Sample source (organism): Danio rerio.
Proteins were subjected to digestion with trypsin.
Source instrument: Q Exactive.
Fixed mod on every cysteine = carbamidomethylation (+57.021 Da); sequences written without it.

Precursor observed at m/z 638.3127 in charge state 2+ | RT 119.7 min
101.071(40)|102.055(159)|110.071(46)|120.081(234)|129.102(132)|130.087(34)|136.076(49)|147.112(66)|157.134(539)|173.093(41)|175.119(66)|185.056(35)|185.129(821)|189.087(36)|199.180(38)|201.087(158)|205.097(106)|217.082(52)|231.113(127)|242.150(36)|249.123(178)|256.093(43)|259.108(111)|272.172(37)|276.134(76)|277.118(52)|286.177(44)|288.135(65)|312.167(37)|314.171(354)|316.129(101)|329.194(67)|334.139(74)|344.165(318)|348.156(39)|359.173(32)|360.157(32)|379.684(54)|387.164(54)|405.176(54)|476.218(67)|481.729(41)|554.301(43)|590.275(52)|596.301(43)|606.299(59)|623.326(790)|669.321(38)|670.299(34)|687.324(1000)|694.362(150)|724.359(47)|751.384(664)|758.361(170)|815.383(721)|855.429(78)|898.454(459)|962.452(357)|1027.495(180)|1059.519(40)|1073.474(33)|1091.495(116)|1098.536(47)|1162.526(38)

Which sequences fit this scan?
LAEFGAPNM(+15.99)GPR
Est. probability: 99%
Could also be: -

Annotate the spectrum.
102.055 (immonium E), 120.081 (immonium F), 157.134 (a2), 173.093 (int AE-CO), 175.119 (y1), 185.129 (b2), 201.087 (int AE), 205.097 (int FG), 249.123 (int EF-CO), 259.108 (int EF-H2O), 272.172 (y2), 276.134 (int FGA), 277.118 (int EF), 286.177 (a3), 312.167 (y3-NH3), 314.171 (b3), 316.129 (int EFG-H2O), 329.194 (y3), 334.139 (int EFG), 344.165 (y6^2), 348.156 (int AEF), 379.684 (y7^2), 405.176 (int AEFG), 481.729 (y9^2), 590.275 (y5), 623.326 (y6-CH4SO), 670.299 (y6-NH3), 687.324 (y6), 694.362 (y7-CH4SO), 751.384 (y8-CH4SO), 758.361 (y7), 815.383 (y8), 898.454 (y9-CH4SO), 962.452 (y9), 1027.495 (y10-CH4SO), 1073.474 (y10-H2O), 1091.495 (y10), 1098.536 (y11-CH4SO), 1162.526 (y11)